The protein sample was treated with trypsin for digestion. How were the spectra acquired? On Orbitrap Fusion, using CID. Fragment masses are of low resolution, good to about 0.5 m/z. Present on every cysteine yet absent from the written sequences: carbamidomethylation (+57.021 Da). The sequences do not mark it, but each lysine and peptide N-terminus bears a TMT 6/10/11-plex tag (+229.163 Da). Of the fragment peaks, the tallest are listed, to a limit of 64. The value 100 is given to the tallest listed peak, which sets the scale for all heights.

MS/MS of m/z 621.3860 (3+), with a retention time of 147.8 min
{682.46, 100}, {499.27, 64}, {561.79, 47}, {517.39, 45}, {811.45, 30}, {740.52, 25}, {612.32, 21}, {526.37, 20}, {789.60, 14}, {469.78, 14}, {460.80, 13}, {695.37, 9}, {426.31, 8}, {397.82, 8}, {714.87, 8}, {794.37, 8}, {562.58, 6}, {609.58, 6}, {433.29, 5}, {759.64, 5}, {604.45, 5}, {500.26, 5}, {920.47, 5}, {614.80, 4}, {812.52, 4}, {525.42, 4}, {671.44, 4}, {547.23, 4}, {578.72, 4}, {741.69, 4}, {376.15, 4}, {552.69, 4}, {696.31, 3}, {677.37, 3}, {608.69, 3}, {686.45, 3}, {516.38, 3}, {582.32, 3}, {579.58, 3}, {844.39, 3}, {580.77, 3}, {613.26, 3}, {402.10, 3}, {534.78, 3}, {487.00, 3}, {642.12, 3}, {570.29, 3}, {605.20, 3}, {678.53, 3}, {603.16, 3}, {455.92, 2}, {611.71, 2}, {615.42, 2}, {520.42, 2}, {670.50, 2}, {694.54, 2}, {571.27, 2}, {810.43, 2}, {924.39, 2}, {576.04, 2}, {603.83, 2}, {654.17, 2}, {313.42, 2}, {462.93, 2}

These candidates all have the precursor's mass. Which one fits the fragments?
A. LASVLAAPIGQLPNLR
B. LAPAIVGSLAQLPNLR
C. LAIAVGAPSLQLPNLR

Pick B, LAPAIVGSLAQLPNLR. b and y ions matched: 5 for A, 11 for B and 4 for C.

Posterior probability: 99%
What each peak is: b12^2 (682.46) | y4 (499.27) | b10^2 (561.79) | b9-H2O^2 (517.39) | y7 (811.45) | y6 (740.52) | y5 (612.32) | b8^2 (469.78) | b8-H2O^2 (460.80) | b5 (695.37) | b7^2 (426.31) | y4 iso1 (500.26) | y7 iso1 (812.52) | y6 iso1 (741.69) | b5 iso1 (696.31) | b5-H2O (677.37) | b4 (582.32) | y5 iso1 (613.26) | y10^2 (534.78)